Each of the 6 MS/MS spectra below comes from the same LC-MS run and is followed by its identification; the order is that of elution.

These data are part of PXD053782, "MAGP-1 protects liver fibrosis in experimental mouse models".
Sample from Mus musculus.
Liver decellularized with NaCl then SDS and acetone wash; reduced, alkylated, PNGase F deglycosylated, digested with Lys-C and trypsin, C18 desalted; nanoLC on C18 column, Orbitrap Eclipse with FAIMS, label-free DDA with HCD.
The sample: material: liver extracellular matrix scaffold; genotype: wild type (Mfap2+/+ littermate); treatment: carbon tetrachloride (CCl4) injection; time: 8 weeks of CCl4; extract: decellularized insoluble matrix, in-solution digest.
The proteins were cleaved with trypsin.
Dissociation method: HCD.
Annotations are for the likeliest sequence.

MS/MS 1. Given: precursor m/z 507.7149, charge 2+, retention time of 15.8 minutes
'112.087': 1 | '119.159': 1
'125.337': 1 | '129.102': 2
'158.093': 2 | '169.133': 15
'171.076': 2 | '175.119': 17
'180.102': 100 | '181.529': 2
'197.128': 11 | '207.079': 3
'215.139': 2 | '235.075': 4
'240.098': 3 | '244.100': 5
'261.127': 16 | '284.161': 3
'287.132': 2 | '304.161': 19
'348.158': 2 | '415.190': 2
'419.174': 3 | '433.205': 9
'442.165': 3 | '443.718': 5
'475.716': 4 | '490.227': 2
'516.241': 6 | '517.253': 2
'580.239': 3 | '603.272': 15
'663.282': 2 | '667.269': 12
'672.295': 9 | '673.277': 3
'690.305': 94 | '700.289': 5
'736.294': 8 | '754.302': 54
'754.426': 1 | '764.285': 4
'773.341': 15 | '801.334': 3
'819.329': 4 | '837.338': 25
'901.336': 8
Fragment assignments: y1 (175.119), y2 (304.161), y3 (433.205), y4 (580.239), y5 (667.269), y6 (754.302), y7 (901.336), b2 (261.127), b3 (348.158), y1-NH3 (158.093), y2-NH3 (287.132), y3-H2O (415.190), y4-CH4SO (516.241), y5-CH4SO (603.272), y6-CH4SO (690.305), y6-H2O (736.294), y7-CH4SO (837.338), y7-H2O(2+) (442.165), b2-CH4SO (197.128), b3-CH4SO (284.161), precursor-CH4SO(2+) (475.716), immonium R-NH3 (112.087)
Interpretation: LM[Oxidation]SSM[Oxidation]EER
Match probability: 99%
Cleavages seen: 7 of 7

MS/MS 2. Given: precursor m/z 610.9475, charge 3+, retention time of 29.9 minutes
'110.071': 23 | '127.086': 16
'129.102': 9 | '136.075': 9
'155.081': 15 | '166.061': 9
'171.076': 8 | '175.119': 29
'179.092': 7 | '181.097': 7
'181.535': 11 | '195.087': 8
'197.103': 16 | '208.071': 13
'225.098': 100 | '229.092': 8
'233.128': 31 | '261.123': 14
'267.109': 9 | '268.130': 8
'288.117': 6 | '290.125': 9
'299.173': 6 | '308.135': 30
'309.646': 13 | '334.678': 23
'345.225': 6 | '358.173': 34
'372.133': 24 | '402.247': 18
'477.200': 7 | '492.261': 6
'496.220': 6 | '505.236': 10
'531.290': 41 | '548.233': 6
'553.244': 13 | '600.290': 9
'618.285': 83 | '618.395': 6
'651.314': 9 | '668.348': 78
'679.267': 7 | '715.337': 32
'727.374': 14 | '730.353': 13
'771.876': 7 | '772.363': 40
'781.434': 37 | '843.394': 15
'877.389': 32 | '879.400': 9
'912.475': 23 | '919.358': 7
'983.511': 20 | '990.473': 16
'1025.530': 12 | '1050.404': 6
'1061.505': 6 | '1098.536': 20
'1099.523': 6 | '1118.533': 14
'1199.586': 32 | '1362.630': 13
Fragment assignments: y1 (175.119), y3 (402.247), y4 (531.290), y5 (668.348), y5(2+) (334.678), y6 (781.434), y7 (912.475), y8 (983.511), y8(2+) (492.261), y9 (1098.536), y10 (1199.586), y10(2+) (600.290), y12(2+) (730.353), b2 (225.098), b3 (372.133), b8 (919.358), b9 (1050.404), y5-NH3 (651.314), b3-CH4SO (308.135), a2 (197.103), internal-PY-CO (233.128), internal-PY (261.123), internal-HE (267.109), internal-TDA (288.117), internal-PYTD (477.200), internal-PYTDA (548.233), immonium H (110.071), immonium Y (136.075)
Interpretation: SHM[Oxidation]PYTDAMIHEVQR
Match probability: 99%
Cleavages seen: 11 of 14

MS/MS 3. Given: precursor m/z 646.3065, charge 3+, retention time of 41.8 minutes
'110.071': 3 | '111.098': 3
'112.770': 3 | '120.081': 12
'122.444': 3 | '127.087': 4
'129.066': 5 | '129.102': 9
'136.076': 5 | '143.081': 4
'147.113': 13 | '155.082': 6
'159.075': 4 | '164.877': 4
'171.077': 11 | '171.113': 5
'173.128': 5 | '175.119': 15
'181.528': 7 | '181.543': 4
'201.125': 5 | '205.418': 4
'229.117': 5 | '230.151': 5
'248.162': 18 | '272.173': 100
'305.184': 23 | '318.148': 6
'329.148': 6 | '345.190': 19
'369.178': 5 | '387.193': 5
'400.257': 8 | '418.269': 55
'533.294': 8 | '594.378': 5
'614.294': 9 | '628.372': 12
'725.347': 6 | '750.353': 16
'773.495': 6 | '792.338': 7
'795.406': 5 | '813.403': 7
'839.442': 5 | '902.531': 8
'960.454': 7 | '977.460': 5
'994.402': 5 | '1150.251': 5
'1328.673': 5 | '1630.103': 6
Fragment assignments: y1 (175.119), y2 (272.173), y3 (387.193), y6 (750.353), y8 (977.460), b2 (171.113), b9 (813.403), b10 (960.454), b8-NH3 (725.347), b9-H2O (795.406), internal-VAM[Oxidation] (318.148), immonium F (120.081)
Interpretation: IGADGTQVAM[Oxidation]VQFTDDPR
Match probability: 90%
Cleavages seen: 7 of 17

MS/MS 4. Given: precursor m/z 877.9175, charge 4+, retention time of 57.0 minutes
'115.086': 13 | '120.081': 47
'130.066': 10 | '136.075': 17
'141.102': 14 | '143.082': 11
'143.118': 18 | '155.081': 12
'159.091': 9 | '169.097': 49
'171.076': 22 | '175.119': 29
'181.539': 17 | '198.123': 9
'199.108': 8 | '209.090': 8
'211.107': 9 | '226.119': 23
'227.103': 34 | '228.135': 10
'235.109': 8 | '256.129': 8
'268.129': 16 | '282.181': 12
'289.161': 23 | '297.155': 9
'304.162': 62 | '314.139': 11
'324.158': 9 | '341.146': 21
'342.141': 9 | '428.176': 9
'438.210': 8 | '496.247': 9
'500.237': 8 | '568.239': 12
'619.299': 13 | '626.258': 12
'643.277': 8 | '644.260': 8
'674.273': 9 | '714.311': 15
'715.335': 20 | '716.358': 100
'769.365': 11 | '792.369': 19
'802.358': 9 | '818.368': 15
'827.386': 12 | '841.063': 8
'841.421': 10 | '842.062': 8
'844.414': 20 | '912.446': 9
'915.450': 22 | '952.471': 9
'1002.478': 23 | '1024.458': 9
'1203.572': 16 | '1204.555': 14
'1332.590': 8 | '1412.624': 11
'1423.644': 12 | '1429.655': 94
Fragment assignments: y1 (175.119), y2 (304.162), y5 (619.299), y6 (716.358), y7 (844.414), y8 (915.450), y9 (1002.478), y11 (1203.572), y12 (1332.590), y13 (1429.655), y13(2+) (715.335), b5 (500.237), b8 (769.365), y7-NH3 (827.386), y13-NH3 (1412.624), b2-H2O (169.097), b3-H2O (256.129), b10-H2O (1024.458), internal-AA-CO (115.086), internal-AA (143.082), internal-QP-CO (198.123), internal-PE-CO (199.108), internal-PE-H2O (209.090), internal-QP (226.119), internal-PE (227.103), internal-IGG (228.135), internal-PAI (282.181), internal-AQP (297.155), internal-PEN (341.146), internal-PENS (428.176), immonium W (159.091)
Interpretation: VSSPEPATWSIGGAASGDGAPAIPENSSAQPSLDER
Match probability: 90%
Cleavages seen: 12 of 35

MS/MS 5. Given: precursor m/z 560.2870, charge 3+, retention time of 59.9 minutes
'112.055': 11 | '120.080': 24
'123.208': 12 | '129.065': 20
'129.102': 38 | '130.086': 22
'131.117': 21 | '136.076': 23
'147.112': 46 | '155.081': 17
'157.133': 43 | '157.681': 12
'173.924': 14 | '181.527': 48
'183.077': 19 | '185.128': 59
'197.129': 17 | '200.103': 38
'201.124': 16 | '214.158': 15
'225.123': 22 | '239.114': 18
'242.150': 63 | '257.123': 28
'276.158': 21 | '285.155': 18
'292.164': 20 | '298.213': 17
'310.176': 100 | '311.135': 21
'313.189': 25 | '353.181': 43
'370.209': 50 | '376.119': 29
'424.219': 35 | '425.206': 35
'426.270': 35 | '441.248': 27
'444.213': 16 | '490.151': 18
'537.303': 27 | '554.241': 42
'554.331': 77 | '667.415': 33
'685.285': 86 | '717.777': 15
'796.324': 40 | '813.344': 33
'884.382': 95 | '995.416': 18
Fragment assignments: y1 (147.112), y2 (310.176), y3 (425.206), y4 (554.241), y5 (685.285), y6 (813.344), y7 (884.382), b2 (185.128), b3 (298.213), b4 (426.270), b5 (554.331), b6 (667.415), y1-H2O (129.102), y1-NH3 (130.086), y2-H2O (292.164), y6-NH3 (796.324), y8-NH3 (995.416), b5-NH3 (537.303), a2 (157.133), internal-QA (200.103), internal-LQ (242.150), internal-QQ (257.123), internal-ALQ (313.189), internal-LQQ (370.209), internal-MED (376.119), internal-ALQQ (441.248), immonium Y (136.076)
Interpretation: LALQQLQAQMEDYK
Match probability: 99%
Cleavages seen: 12 of 13

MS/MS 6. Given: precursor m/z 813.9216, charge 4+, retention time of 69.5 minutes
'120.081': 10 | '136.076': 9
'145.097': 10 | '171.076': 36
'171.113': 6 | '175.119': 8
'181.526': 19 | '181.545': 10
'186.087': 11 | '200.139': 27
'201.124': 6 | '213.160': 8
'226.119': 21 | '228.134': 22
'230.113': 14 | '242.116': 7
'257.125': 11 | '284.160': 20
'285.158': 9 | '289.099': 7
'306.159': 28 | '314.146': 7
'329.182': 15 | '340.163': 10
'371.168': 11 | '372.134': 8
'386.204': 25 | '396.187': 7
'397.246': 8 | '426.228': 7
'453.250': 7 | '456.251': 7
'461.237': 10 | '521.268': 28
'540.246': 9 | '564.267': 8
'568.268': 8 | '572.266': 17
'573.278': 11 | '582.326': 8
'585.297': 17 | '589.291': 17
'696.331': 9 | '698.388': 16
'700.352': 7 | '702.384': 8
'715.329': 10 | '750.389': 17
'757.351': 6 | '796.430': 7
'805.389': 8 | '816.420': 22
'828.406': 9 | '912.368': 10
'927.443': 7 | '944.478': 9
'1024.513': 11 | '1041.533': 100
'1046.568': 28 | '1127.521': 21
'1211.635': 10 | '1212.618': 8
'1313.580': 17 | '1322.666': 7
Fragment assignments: y4 (461.237), y5 (589.291), y6 (702.384), y7 (816.420), y8 (944.478), y9 (1041.533), y9(2+) (521.268), y11 (1211.635), b2 (228.134), b3 (329.182), b5 (585.297), b6 (698.388), y2-NH3 (201.124), y5-NH3 (572.266), y8-NH3 (927.443), y9-NH3 (1024.513), y12-NH3 (1322.666), b5-NH3 (568.268), a2 (200.139), internal-GL (171.113), internal-NA (186.087), internal-VL (213.160), internal-PQ (226.119), internal-TQ (230.113), internal-QQ (257.125), internal-C[Carbamidomethyl]Q (289.099), internal-NAQ (314.146), internal-PQN (340.163), internal-NAQG (371.168), internal-PQNIQD (696.331)
Interpretation: NLTQQLQTTC[Carbamidomethyl]QTVLVNAQGLPQNIQDQAK
Match probability: 90%
Cleavages seen: 11 of 28